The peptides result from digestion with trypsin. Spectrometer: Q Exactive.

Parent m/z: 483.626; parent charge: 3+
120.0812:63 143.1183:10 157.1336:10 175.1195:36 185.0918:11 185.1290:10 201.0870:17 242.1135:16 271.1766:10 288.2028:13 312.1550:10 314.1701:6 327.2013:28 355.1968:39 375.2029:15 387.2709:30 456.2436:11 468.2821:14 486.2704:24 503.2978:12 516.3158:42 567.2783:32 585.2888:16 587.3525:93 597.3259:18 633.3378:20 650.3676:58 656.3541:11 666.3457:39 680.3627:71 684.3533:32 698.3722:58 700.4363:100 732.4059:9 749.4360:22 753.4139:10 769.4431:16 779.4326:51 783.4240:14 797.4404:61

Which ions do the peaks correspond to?
175.1195	y1 +R
288.2028	y2 +I
387.2709	y3 +V
516.3158	y4 +E
587.3525	y5 +A
700.4363	y6 +I
503.2978	b4
650.3676	b5 +F
749.4360	b6 +V
271.1766	y2-NH3
486.2704	b4-NH3
633.3378	b5-NH3
732.4059	b6-NH3
157.1336	internal IA-CO
185.1290	internal IA
201.0870	internal AE
314.1701	internal IAE
375.2029	internal FLN
120.0812	immonium F

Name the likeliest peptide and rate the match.
KFLNFVIAEVIR (confidence 0.99)

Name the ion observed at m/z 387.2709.
The m/z 387.2709 peak is y3, meaning the last 3 residues (VIR), charge 1+.

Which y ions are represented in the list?
y1, y2, y3, y4, y5 and y6.

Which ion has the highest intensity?
mz=700.4363; ion=y6; description=the last 6 residues (IAEVIR), charge 1+